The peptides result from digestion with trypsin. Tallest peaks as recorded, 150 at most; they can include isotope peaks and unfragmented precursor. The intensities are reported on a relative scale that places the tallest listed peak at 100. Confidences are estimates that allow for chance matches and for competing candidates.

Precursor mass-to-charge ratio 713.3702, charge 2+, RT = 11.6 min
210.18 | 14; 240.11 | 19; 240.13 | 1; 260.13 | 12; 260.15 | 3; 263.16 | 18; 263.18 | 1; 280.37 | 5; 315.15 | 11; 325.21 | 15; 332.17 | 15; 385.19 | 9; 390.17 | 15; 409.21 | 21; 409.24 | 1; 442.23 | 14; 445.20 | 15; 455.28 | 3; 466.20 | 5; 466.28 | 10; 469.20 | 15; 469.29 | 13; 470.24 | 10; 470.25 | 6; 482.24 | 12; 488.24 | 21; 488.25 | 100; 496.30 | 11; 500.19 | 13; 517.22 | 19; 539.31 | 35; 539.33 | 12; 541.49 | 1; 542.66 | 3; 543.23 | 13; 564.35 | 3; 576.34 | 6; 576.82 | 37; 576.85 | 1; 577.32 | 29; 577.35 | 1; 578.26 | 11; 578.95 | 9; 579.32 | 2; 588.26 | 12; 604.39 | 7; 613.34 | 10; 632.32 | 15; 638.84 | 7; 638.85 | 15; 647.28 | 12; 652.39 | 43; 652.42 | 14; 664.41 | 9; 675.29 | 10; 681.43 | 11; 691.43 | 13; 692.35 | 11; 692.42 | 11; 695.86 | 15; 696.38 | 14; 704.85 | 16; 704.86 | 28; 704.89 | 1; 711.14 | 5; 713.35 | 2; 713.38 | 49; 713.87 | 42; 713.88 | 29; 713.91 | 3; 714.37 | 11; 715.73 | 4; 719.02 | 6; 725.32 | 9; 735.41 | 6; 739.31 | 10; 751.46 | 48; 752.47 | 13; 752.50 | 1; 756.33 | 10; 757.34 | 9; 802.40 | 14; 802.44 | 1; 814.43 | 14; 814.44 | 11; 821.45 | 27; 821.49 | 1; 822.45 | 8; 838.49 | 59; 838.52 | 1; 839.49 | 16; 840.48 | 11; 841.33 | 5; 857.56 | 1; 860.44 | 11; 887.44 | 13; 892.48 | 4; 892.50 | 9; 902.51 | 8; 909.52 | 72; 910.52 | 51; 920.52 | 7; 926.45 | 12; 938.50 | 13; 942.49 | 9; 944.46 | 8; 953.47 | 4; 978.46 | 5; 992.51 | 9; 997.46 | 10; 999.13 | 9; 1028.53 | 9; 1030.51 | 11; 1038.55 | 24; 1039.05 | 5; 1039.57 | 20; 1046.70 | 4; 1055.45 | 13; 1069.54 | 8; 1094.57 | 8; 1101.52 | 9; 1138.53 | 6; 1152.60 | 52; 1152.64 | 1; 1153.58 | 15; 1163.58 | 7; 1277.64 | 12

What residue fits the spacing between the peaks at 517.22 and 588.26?
The separation is 71.04, consistent with alanine (A) at residue mass 71.04.

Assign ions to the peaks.
y4 539.31, y5 652.39, y6 751.46, y7 838.49, y8 909.52, y8^2 455.28, y9 1038.55, y10 1152.60, y10^2 576.82, b4 517.22, b5 588.26, b6 675.29, b8 887.44, b10 1138.53, y7-NH3 821.45, y8-NH3 892.50, b4-NH3 500.19, b7-H2O 756.33, a6 647.28, p-NH3^2 704.85, y10^2+i 577.32, y6+i 752.47, b7-H2O+i 757.34, y7-NH3+i 822.45, y7+i 839.49, y8+i 910.52

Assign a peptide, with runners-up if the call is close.
C[Carbamidomethyl]LNEASVLHNLR
Certainty: 0.99